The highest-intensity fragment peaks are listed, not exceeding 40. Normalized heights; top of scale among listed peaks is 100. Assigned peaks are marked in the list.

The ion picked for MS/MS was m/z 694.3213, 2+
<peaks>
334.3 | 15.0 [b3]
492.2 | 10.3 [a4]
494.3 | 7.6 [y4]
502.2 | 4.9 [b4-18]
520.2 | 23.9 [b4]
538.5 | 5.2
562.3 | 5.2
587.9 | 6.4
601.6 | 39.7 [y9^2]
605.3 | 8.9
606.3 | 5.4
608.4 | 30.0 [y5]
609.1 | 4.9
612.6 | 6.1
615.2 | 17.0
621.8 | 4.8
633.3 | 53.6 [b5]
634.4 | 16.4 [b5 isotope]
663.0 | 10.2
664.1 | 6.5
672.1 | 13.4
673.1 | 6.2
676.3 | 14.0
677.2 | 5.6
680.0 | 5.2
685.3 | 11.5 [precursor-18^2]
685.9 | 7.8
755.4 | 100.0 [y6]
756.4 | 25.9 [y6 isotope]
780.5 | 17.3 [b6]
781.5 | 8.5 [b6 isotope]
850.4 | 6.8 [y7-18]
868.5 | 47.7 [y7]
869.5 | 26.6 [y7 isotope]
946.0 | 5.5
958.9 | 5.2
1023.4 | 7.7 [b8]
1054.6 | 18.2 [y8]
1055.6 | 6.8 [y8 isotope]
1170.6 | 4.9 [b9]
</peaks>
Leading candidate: ADFWIFNEM[+15.9949]AK (99%)
Formula: C65H90N14O18S
Monoisotopic mass: 1386.6278 Da
Backbone bonds with an ion: 8 of 10
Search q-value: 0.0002
Order not shown by the fragments: A1-D2, A10-K11

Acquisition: Organisms in this study: Bathymodiolus thermophilus and Bathymodiolus azoricus. Peptides were generated by digestion with trypsin. Fragment masses are of low resolution, good to about 0.5 m/z.